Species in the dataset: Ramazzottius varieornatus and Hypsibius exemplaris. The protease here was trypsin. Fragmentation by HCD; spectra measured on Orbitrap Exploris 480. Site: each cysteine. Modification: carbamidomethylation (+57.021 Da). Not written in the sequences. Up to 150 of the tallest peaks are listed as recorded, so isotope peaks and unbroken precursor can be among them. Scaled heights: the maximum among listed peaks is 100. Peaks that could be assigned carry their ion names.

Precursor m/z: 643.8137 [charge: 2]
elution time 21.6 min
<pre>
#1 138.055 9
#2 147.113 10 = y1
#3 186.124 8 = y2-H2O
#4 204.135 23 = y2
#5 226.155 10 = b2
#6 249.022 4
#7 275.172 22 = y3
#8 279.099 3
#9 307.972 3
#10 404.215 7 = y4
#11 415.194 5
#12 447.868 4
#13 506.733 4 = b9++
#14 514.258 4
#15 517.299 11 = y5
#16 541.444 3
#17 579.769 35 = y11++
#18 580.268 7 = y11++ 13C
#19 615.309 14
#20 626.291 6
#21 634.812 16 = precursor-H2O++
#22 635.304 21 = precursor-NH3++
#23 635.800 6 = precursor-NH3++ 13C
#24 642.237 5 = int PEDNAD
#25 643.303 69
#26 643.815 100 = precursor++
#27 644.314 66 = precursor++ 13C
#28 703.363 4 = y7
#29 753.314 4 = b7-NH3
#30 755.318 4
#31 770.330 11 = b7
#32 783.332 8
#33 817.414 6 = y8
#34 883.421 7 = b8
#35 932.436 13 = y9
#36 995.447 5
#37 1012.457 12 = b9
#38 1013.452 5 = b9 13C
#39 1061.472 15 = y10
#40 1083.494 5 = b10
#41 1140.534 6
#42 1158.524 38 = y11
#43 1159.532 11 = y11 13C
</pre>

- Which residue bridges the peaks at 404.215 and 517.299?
  With a residue mass of 113.084, leucine or isoleucine (L/I) matches the gap of 113.084.

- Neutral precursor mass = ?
  1285.613 Da, obtained as 2 × (m/z − 1.00728).

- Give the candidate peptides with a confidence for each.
  KPEDNADLEAGK
Conf.: near certain, 99%

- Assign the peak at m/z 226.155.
  At m/z 226.155 the ion is b2, which denotes the first 2 residues (KP), charge 1+.

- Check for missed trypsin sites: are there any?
  Missed cleavages: none.